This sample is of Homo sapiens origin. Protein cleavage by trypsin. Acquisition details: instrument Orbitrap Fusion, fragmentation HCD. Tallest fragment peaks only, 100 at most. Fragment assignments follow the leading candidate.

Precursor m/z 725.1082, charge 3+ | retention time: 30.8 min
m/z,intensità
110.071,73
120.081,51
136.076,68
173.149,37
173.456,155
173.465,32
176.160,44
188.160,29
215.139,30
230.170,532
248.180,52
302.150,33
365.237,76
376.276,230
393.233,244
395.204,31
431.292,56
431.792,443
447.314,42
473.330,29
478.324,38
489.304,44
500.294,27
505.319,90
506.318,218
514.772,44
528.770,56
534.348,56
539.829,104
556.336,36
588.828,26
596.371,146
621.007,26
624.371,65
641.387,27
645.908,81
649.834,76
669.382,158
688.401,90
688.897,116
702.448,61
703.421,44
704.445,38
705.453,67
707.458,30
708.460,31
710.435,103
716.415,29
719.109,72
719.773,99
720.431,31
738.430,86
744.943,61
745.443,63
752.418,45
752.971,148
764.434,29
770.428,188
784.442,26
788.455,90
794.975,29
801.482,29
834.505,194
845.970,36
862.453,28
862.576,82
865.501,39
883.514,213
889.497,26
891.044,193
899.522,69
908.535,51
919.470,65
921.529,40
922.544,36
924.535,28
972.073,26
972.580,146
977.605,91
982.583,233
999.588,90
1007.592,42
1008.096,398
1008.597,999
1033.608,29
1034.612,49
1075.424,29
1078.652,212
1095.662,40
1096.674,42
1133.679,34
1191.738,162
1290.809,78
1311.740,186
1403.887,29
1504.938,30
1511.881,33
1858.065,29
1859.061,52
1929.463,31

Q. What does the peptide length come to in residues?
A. 12 residues long.

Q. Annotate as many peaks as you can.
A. y1 at 376.276 | y2 at 505.319 | y3 at 862.576 | y3++ at 431.792 | y4 at 977.605 | y4++ at 489.304 | y5 at 1078.652 | y5++ at 539.829 | y6 at 1191.738 | y6++ at 596.371 | y7 at 1290.809 | y7++ at 645.908 | y8 at 1403.887 | y8++ at 702.448 | y9 at 1504.938 | y9++ at 752.971 | y10++ at 834.505 | y11++ at 891.044 | b1 at 393.233 | b2 at 506.318 | b3 at 669.382 | b4 at 770.428 | b5 at 883.514 | b6 at 982.583 | b7 at 1095.662 | b9 at 1311.740 | b11++ at 899.522 | b4-H2O at 752.418 | b5-H2O at 865.501 | a1 at 365.237 | a2 at 478.324 | a3 at 641.387 | precursor-H2O+++ at 719.109 | int TL at 215.139 | Imm-Y at 136.076 | intact tag at 230.170 | b7 iso1 at 1096.674

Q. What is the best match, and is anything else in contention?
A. (tmt)-YLYTLVITDK(tmt)EK(tmt) (confidence 99%)

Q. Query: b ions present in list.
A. b1, b2, b3, b4, b5, b6, b7, b9 and b11.

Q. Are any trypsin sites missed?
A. 1, located after K10.